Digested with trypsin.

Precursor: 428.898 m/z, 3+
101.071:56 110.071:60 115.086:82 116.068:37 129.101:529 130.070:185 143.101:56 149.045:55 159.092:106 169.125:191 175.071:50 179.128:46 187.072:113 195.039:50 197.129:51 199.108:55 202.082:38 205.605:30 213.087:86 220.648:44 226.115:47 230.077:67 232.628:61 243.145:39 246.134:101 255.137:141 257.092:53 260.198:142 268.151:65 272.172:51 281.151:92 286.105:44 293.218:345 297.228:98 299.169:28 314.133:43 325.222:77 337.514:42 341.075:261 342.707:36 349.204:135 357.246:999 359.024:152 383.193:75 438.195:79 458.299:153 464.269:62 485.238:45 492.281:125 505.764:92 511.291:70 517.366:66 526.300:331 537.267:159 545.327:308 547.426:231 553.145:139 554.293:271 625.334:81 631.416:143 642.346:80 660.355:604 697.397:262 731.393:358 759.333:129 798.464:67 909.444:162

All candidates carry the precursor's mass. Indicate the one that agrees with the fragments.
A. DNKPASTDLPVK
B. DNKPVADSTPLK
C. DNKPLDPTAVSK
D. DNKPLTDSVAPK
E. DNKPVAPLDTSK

Candidate B. Matched b and y ions: 2 for A, 11 for B, 2 for C, 2 for D and 6 for E.

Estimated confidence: 0.99
Peak annotations: y(2) 260.198 | y(3) 357.246 | y(3)²⁺ 179.128 | y(4) 458.299 | y(5) 545.327 | y(6) 660.355 | y(7) 731.393 | y(9)²⁺ 464.269 | b(2) 230.077 | b(5) 554.293 | b(6) 625.334 | y(1)-H2O 129.101 | y(4)-H2O²⁺ 220.648 | y(6)-H2O 642.346 | b(4)-NH3 438.195 | b(5)-NH3 537.267 | a(2) 202.082 | a(5) 526.300 | internal KPV 325.222 | internal PVAD 383.193